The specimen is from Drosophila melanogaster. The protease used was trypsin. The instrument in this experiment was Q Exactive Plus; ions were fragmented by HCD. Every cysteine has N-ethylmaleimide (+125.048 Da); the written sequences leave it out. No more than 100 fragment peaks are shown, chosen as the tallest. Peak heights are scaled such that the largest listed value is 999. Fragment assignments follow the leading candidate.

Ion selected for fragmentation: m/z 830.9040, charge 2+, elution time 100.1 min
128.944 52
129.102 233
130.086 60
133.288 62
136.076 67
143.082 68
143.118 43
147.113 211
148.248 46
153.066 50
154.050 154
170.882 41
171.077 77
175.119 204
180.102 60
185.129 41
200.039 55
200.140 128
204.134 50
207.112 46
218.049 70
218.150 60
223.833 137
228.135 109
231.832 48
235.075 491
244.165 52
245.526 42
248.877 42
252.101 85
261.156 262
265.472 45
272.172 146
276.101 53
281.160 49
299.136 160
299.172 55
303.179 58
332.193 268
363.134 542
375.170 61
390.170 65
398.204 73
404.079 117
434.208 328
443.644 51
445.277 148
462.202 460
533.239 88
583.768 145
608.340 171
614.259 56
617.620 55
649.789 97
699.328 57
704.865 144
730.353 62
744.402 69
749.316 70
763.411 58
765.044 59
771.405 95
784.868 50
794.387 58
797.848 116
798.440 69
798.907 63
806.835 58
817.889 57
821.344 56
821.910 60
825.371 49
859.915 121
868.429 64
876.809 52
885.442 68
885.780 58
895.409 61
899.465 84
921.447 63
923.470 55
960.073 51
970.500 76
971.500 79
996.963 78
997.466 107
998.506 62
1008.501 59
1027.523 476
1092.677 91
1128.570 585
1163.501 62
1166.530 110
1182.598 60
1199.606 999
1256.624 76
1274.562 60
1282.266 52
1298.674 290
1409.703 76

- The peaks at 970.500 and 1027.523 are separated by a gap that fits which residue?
  The separation is 57.023, consistent with glycine (G) at residue mass 57.021.

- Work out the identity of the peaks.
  {"147.113": "y1 +K", "204.134": "y2 +G", "261.156": "y3 +G", "332.193": "y4 +A", "445.277": "y5 +I", "608.340": "y6 +Y", "771.405": "y7 +Y", "899.465": "y8 +Q", "970.500": "y9 +A", "1027.523": "y10 +G", "1128.570": "y11 +T", "1199.606": "y12 +A", "1298.674": "y13 +V", "235.075": "b2 +SM(+15.99)", "363.134": "b3 +Q", "462.202": "b4 +V", "533.239": "b5 +A", "129.102": "y1-H2O", "130.086": "y1-NH3", "1409.703": "y14-NH3", "704.865": "y14-H2O^2", "171.077": "b2-CH4SO", "299.136": "b3-CH4SO", "398.204": "b4-CH4SO", "434.208": "a4", "798.907": "prec-CH4SO^2", "185.129": "IA internal", "200.140": "QV-CO internal", "228.135": "QV internal", "276.101": "M(+15.99)Q internal", "299.172": "QVA internal", "375.170": "M(+15.99)QV internal", "136.076": "imm Y", "971.500": "y9 M+1"}

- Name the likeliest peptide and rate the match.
  1. SM(+15.99)QVATGAQYYIAGGK - near certain, 99%

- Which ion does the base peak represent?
  mz=1199.606; ion=y12; description=the last 12 residues (ATGAQYYIAGGK), charge 1+

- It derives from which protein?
  Neurexin-4 (Nrx-IV, Q94887), residues 484 to 499 (shared; other genes: 1).

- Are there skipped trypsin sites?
  Zero.